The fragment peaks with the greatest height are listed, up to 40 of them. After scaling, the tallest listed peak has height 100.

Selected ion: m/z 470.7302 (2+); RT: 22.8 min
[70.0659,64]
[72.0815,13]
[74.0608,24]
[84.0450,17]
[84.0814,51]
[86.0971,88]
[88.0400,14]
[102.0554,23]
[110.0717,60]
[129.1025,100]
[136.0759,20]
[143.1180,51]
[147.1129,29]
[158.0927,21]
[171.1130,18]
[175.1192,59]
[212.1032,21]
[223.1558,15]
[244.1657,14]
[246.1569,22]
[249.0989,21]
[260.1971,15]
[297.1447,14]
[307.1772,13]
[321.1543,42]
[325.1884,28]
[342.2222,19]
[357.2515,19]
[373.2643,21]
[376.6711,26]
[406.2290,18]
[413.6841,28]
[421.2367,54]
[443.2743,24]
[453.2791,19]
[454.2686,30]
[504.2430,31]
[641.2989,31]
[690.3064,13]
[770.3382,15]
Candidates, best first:
* GLEHEEAR | near certain, 99%
Precursor error: +5.1 ppm | Share of listed intensity explained: 42% | Backbone bonds with an ion: 5 of 7 | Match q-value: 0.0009 | Organism: Homo sapiens | Observed mass: 939.446 Da
Peak labels: 86.0971: L/I immonium, 110.0717: H immonium, 175.1192: y1, 143.1180: a2, 321.1543: y5^2, 504.2430: y4, 641.2989: y5, 376.6711: y6-18^2, 102.0554: E immonium, 246.1569: y2, 158.0927: y1-17, 171.1130: b2, 84.0450: E-18 immonium, 770.3382: y6

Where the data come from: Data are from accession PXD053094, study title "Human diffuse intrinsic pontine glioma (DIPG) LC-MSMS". Sample from Homo sapiens. Recorded for this sample: material: anti-Flag immunoprecipitate from whole-cell lysate; extract: Flag affinity pull-down, SDS-PAGE gel bands. Digestion protease: trypsin. Spectra were recorded on Q Exactive HF using HCD fragmentation.